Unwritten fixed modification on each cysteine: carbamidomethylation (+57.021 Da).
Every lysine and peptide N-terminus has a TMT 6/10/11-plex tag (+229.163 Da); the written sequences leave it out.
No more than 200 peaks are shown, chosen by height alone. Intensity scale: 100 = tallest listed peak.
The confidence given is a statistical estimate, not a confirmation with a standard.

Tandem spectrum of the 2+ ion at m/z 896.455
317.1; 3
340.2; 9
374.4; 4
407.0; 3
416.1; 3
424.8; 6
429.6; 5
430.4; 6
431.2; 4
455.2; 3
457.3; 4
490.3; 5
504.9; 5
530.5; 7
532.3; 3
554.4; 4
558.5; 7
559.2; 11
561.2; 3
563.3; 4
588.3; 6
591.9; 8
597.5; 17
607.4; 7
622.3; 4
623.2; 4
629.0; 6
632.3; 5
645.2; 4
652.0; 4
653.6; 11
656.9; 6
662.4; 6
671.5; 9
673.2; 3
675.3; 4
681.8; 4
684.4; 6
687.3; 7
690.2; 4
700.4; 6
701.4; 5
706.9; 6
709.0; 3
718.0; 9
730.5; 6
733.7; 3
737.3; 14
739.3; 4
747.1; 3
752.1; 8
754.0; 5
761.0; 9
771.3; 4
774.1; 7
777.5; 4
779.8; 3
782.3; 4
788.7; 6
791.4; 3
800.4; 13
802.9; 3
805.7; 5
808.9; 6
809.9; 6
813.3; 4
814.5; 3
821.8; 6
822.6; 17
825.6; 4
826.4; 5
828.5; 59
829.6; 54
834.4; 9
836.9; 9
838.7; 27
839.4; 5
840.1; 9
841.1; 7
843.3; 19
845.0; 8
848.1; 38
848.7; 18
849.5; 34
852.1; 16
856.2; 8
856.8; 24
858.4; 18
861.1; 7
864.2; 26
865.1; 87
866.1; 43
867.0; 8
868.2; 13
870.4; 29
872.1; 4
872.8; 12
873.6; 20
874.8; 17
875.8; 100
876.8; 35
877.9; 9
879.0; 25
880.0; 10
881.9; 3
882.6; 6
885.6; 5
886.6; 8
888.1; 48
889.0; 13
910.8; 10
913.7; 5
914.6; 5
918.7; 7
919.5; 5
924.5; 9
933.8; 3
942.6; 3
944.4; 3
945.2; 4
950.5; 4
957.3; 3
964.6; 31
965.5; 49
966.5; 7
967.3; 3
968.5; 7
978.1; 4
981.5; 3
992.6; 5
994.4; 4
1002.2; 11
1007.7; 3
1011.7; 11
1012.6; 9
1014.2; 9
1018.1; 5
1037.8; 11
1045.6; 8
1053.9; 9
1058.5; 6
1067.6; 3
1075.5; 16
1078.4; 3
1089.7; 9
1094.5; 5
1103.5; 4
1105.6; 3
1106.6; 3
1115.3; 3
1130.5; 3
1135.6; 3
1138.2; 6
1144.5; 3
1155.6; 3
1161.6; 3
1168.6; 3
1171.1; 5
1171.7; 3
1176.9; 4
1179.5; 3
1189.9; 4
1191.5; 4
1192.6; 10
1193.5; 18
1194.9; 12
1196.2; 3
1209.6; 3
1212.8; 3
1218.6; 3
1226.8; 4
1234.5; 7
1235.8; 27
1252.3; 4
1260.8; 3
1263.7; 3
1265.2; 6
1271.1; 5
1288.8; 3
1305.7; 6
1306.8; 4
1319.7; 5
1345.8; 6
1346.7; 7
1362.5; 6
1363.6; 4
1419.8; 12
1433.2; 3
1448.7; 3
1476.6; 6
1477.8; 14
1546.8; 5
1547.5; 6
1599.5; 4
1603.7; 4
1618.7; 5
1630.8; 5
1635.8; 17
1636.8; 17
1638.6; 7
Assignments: 374.4 (y3) | 430.4 (b2) | 530.5 (a3) | 558.5 (b3) | 700.4 (b4-18) | 828.5 (y7) | 849.5 (b5) | 964.6 (b6) | 1192.6 (b8) | 1234.5 (y10) | 1305.7 (b9) | 1306.8 (b9 iso1) | 1546.8 (b11)
First choice: SLQCMDNNLLQAR
ID confidence: 90%
Other contenders: none
Formula: C70[13C]4H127N22[15N]O24S2
Monoisotopic mass: 1790.8970 Da
Cleavages seen: 8 of 12
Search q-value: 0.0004
Taxon: Homo sapiens

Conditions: The sample under study is from Homo sapiens. The sample: fraction: 5. The peptides come from proteins digested with trypsin. Setup: Orbitrap Fusion Lumos, CID. Expect fragment mass errors of up to 0.5 m/z.